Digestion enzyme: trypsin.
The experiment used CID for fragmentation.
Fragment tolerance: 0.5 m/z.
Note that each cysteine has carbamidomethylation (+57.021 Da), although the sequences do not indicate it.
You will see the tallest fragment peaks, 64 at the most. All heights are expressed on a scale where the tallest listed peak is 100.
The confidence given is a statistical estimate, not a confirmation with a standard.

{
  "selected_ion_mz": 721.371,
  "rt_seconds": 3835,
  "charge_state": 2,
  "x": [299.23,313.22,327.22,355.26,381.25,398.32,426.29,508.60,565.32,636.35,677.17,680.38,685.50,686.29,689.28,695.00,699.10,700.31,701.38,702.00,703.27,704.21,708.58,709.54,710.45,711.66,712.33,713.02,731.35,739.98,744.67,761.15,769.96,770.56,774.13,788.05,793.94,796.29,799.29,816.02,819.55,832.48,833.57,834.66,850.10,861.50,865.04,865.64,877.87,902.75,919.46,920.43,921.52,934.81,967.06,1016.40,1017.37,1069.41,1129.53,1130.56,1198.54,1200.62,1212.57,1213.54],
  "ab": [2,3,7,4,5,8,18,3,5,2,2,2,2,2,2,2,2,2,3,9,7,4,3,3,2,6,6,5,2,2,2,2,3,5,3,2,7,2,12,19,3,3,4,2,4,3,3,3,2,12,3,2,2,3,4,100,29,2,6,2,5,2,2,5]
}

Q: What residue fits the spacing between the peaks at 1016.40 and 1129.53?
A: Observed difference: 113.13. Matching residue: leucine or isoleucine (L/I). Residue mass: 113.08.

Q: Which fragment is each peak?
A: y(6) 731.35, y(8) 919.46, y(9) 1016.40, y(10) 1129.53, y(10)^2+ 565.32, y(11) 1200.62, y(12)^2+ 636.35, b(4) 313.22, b(5) 426.29, b(12) 1198.54, y(3)-H2O 355.26, a(5) 398.32, parent-H2O^2+ 712.33, y(8) isotope 920.43, y(9) isotope 1017.37, y(10) isotope 1130.56

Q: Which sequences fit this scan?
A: VAAALPGMEQTEPK (almost certain)

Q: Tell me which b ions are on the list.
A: b4, b5 and b12.

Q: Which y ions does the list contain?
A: y6, y8, y9, y10, y11 and y12.